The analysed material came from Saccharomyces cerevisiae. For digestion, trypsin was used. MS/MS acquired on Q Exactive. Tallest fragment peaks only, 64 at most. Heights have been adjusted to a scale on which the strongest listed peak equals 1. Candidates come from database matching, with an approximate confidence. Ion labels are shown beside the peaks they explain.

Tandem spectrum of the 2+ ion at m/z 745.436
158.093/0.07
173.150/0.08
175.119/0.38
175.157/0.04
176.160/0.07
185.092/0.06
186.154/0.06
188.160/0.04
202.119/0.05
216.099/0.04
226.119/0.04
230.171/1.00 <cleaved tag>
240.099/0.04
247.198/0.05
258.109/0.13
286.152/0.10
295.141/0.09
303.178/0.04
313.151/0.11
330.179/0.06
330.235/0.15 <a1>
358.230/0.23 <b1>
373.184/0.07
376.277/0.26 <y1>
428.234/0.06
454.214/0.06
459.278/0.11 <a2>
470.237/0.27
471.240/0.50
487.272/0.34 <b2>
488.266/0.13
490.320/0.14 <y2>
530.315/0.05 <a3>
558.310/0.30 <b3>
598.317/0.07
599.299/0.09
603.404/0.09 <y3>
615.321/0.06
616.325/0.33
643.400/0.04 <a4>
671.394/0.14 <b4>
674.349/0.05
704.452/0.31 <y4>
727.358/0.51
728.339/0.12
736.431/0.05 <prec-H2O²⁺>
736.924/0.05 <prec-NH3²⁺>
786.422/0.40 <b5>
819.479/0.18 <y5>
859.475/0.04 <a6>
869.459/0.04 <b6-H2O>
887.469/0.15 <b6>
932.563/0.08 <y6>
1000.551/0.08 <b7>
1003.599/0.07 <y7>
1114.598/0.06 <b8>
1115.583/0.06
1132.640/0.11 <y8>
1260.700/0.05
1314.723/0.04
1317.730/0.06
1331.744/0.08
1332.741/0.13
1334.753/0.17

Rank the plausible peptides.
1. [TMT6plex]-QEAIDTLNK[TMT6plex] (confidence 99%)

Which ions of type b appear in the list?
b1, b2, b3, b4, b5, b6, b7 and b8.

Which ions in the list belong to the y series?
y1, y2, y3, y4, y5, y6, y7 and y8.

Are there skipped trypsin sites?
None present.